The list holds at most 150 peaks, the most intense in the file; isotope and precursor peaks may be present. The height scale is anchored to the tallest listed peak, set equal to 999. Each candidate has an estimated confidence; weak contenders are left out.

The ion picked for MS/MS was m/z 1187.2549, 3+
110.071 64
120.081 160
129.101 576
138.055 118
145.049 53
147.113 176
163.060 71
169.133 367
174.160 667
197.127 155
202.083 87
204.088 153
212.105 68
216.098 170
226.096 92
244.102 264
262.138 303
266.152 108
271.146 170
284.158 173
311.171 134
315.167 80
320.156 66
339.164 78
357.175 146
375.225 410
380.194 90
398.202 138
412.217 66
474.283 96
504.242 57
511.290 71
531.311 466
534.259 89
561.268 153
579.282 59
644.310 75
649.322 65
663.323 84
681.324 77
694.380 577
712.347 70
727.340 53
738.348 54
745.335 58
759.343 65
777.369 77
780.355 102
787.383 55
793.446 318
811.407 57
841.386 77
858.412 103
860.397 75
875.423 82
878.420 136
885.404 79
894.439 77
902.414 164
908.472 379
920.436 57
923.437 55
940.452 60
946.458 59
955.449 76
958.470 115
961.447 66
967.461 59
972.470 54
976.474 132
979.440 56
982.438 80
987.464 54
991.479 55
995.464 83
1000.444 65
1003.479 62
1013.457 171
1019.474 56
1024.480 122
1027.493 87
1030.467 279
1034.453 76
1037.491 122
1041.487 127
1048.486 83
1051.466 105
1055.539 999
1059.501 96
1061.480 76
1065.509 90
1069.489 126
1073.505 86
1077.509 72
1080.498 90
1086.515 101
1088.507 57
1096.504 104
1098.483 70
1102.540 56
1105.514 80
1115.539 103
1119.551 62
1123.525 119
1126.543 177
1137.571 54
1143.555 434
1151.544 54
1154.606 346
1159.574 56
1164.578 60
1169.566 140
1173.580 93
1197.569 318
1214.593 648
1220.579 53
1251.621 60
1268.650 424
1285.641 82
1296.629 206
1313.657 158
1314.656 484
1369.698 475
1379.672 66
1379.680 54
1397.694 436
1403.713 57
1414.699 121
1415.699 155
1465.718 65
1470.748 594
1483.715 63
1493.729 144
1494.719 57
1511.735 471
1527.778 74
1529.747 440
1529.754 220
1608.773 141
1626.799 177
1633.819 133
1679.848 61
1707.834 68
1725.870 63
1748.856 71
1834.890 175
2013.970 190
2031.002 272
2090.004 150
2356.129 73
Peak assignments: 147.113 y1 | 262.138 y2 | 375.225 y3 | 474.283 y4 | 531.311 y5 | 694.380 y6 | 793.446 y7 | 908.472 y8 | 1055.539 y9 | 1154.606 y10 | 1268.650 y11 | 1369.698 y12 | 1470.748 y13 | 1633.819 y14 | 1834.890 y16 | 967.461 y17++ | 2031.002 y18 | 1073.505 y19++ | 1173.580 y21++ | 357.175 b3 | 504.242 b4 | 902.414 b7 | 1030.467 b8 | 1143.555 b9 | 1214.593 b10 | 1313.657 b11 | 1414.699 b12 | 1529.747 b13 | 1626.799 b14 | 1725.870 b15 | 2090.004 b18 | 129.101 y1-H2O | 1137.571 y10-NH3 | 1251.621 y11-NH3 | 958.470 y17-H2O++ | 2013.970 y18-NH3 | 1115.539 y20-NH3++ | 1164.578 y21-H2O++ | 339.164 b3-H2O | 885.404 b7-NH3 | 1013.457 b8-NH3 | 1126.543 b9-NH3 | 1197.569 b10-NH3 | 1296.629 b11-NH3 | 1397.694 b12-NH3 | 1511.735 b13-H2O | 1608.773 b14-H2O | 1707.834 b15-H2O | 955.449 b17-NH3++ | 216.098 a2 | 169.133 PV-CO internal | 197.127 PV internal | 202.083 SN internal | 266.152 PVS-H2O internal | 284.158 PVS internal | 315.167 TNV internal | 398.202 PVSN internal | 561.268 PVSNY internal | 110.071 immonium H | 120.081 immonium F | 1415.699 b12 isotope
Best hit: ENLFFNHQLAVTN[Deamidated]PVSNYTTNVFDVYGVIDK [tentative, 60%]; alternatively ENLFFNHQLAVTNPVSNYTTNVFDVYGVIDK selected as M+1 [speculative, 10%]
Either deamidation, or the instrument picked a heavier isotope.

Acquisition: Digest: trypsin.